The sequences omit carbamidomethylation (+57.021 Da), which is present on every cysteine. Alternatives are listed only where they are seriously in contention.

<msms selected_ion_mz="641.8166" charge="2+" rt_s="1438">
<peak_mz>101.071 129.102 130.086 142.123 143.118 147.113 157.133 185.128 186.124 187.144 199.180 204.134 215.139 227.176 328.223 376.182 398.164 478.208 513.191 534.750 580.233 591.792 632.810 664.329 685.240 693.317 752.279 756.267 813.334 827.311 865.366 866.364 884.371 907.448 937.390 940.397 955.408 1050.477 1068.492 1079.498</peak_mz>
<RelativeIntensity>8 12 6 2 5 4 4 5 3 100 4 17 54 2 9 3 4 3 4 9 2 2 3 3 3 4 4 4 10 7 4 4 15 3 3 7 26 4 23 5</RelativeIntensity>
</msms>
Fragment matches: 147.11 y1 +K | 204.13 y2 +G | 376.18 y4 +GD | 813.33 y8 | 884.37 y9 +A | 955.41 y10 +A | 478.21 y10++ | 1068.49 y11 +L | 534.75 y11++ | 215.14 b2 +TL | 328.22 b3 +L | 664.33 b7 | 907.45 b9 +KD | 1079.50 b11 +GD | 129.10 y1-H2O | 130.09 y1-NH3 | 186.12 y2-H2O | 398.16 y8-H2O++ | 866.36 y9-H2O | 937.39 y10-H2O | 1050.48 y11-H2O | 187.14 a2 | 632.81 precursor-H2O++ | 157.13 LA-CO internal | 185.13 LA internal | 199.18 LL-CO internal | 227.18 LL internal
Rank 1: TLLAAGDKDGDGK plus a sodium ion in place of a proton (+21.982 Da), site not determined
Estimated probability: 0.90
Lower-ranked matches: nothing close
Source protein: Parvalbumin alpha (Pvalb, P32848)
Protein positions: 85-97
Taxon: Mus musculus
Observed mass: 1281.619 Da

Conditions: Species sampled: Mus musculus. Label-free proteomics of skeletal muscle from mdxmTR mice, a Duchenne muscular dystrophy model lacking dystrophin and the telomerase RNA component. Recorded for this sample: strain: mdxmTR; material: skeletal muscle. Proteolysis was carried out with trypsin. MS/MS acquired on Q Exactive.